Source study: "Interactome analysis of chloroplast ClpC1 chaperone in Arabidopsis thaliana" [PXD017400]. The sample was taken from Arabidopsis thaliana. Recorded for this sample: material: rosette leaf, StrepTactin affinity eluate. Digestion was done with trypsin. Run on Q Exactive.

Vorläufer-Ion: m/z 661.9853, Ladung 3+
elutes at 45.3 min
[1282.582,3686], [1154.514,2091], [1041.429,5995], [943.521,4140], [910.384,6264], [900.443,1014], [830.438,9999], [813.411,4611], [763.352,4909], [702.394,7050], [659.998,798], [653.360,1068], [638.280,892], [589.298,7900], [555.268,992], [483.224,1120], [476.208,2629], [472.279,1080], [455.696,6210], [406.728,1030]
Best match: AHPD(-h2o)VFNM(ox)MLQILEDGR
P(correct): 35%
Lower-ranked matches: none of these - 65%
Labelled peaks: 476.208 (y4); 589.298 (y5); 830.438 (y7); 943.521 (y8); 763.352 (b7); 910.384 (b8); 455.696 (b8²⁺); 1041.429 (b9); 1154.514 (b10); 1282.582 (b11); 813.411 (y7-NH3)